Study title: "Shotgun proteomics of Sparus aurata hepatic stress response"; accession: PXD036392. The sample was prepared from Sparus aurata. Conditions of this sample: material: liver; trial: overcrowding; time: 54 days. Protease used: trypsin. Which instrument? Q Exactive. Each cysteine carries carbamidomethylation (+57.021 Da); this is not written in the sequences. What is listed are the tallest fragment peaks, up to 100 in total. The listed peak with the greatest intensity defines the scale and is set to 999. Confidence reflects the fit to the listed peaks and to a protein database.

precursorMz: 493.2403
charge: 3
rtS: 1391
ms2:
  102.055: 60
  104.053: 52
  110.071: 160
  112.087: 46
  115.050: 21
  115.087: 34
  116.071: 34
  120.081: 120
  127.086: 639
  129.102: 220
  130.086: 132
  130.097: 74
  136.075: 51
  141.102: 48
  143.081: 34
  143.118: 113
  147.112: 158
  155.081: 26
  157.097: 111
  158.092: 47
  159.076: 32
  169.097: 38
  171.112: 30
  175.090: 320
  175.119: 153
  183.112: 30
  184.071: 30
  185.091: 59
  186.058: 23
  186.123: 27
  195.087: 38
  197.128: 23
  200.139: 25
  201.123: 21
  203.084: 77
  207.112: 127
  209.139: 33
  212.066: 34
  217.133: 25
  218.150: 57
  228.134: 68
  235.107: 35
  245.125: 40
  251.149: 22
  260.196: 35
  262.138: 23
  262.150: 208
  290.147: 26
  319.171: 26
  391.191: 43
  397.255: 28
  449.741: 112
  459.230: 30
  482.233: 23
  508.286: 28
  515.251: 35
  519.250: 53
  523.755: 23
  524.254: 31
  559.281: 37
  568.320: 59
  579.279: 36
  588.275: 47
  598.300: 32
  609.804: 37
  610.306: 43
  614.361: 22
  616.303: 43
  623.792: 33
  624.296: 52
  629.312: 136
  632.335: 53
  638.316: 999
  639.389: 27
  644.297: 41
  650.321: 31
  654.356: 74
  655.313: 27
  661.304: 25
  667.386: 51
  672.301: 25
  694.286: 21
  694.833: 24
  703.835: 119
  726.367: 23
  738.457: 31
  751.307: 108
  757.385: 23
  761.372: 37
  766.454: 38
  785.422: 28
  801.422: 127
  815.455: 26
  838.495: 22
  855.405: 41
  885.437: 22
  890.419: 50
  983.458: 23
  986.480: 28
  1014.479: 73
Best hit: AMGTAREELQESR
Est. probability: 99%
Modified residues: none; Molecular formula: C58H100N20O23S; Error: -0.0 ppm; Share of listed intensity explained: 38%; Cleavages seen: 11 of 12; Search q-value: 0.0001; Taxon: Sparus aurata; Observed mass: 1476.699 Da; Order not shown by the fragments: A5-R6
Peak identities:
| m/z | ion |
|---|---|
| 102.055 | imm(E) |
| 104.053 | imm(M) |
| 112.087 | imm(R-NH3) |
| 158.092 | y1-NH3+ |
| 175.090 | a2+ |
| 175.119 | y1+ |
| 203.084 | b2+ |
| 245.125 | y2-NH3+ |
| 262.150 | y2+ |
| 391.191 | y3+ |
| 515.251 | y8-NH3++ |
| 519.250 | y4+ |
| 559.281 | y9++ |
| 609.804 | y10++ |
| 610.306 | y10++ isotope |
| 629.312 | y11-H2O++ |
| 632.335 | y5+ |
| 638.316 | y11++ |
| 694.833 | y12-H2O++ |
| 703.835 | y12++ |
| 761.372 | y6+ |
| 890.419 | y7+ |